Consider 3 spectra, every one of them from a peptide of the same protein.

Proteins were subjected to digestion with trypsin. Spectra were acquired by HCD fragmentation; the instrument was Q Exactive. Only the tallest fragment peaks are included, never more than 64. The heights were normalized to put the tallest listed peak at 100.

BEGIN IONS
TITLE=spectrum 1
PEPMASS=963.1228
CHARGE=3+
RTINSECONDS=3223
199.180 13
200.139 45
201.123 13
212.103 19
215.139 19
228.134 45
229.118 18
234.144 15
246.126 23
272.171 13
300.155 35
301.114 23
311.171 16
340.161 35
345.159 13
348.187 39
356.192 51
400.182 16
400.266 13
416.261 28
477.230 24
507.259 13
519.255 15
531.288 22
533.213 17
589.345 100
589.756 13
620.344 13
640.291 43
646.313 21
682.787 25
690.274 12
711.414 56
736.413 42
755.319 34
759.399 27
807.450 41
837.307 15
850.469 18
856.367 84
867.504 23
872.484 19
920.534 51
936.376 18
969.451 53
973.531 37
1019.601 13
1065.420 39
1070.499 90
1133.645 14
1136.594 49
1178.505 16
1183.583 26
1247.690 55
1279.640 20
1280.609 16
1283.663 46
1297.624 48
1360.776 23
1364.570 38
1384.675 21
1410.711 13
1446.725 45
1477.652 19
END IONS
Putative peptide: GMKEEDM[+15.9949]VEIADLINLTITDYENSK
Confidence: 95%
Annotation:
mz,ion
1070.50,y9
856.37,y7
969.45,y8
1297.62,y11
640.29,y5
348.19,y3
1065.42,b9
1364.57,b12
300.16,int. IAD
755.32,y6
1183.58,y10
682.79,b12^2+
477.23,y4
1477.65,b13
936.38,b8
533.21,b9^2+
1178.51,b10
1280.61,y11-NH3
234.14,y2
837.31,b7
1410.71,y12
589.76,b10^2+
690.27,b6

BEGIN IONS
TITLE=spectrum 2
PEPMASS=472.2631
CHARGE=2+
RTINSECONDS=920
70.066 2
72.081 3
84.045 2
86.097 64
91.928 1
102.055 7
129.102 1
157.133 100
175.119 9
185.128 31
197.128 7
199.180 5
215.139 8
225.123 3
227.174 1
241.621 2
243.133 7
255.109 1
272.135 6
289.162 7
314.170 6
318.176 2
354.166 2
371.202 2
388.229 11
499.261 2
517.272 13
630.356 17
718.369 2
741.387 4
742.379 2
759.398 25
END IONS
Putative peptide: AIELEVNR
Confidence: 99%
Annotation:
mz,ion
157.13,a2
86.10,Imm-L/I
185.13,b2
759.40,y6
630.36,y5
517.27,y4
388.23,y3
175.12,y1
215.14,int. IE-CO
102.06,Imm-E
243.13,int. IE
289.16,y2
272.14,y2-NH3
314.17,b3
741.39,y6-H2O
225.12,int. IE-H2O
72.08,Imm-V
499.26,y4-H2O
84.05,Imm-E-H2O
371.20,y3-NH3

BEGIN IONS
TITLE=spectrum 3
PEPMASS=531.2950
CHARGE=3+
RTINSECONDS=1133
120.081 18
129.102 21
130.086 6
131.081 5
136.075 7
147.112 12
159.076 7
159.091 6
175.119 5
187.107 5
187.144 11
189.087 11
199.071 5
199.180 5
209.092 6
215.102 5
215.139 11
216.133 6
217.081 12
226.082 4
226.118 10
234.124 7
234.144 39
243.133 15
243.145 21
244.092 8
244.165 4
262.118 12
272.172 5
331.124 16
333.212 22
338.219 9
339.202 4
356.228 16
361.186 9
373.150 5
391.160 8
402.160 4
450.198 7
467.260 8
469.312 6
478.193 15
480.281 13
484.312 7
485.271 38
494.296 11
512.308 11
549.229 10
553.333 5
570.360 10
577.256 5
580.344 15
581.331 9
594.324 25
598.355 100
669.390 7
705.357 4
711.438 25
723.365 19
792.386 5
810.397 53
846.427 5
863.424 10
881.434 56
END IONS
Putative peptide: NKIELIASENFVSK
Confidence: 99%
Annotation:
mz,ion
598.36,b5
881.43,y8
810.40,y7
234.14,y2
485.27,b4
594.32,y5
711.44,b6
333.21,y3
243.15,b2
129.10,y1-H2O
723.37,y6
120.08,Imm-F
331.12,int. SEN
356.23,b3
243.13,int. IE
478.19,int. SENF
580.34,b5-H2O
480.28,y4
217.08,int. SE
262.12,int. NF
147.11,y1
215.14,int. IE-CO
189.09,int. SE-CO
863.42,y8-H2O
226.12,b2-NH3
570.36,a5
361.19,int. NFV
338.22,b3-H2O
581.33,b5-NH3
391.16,int. ENF
244.09,int. EN
467.26,b4-H2O
234.12,int. NF-CO
484.31,int. KIEL
159.08,int. AS
216.13,y2-H2O
130.09,y1-NH3
187.11,int. VS
199.07,int. SE-H2O
373.15,int. ENF-H2O
792.39,y7-H2O
131.08,int. AS-CO
226.08,int. EN-H2O
705.36,y6-H2O
339.20,b3-NH3
402.16,int. ASEN

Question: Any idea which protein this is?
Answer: Serine hydroxymethyltransferase (glyA, A3DEB1, Acetivibrio thermocellus).

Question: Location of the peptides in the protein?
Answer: AIELEVNR (17-24), NKIELIASENFVSK (27-40), GMKEEDMVEIADLINLTITDYENSK (370-394).

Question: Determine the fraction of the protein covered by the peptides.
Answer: 11% coverage, from 47 of 412 residues.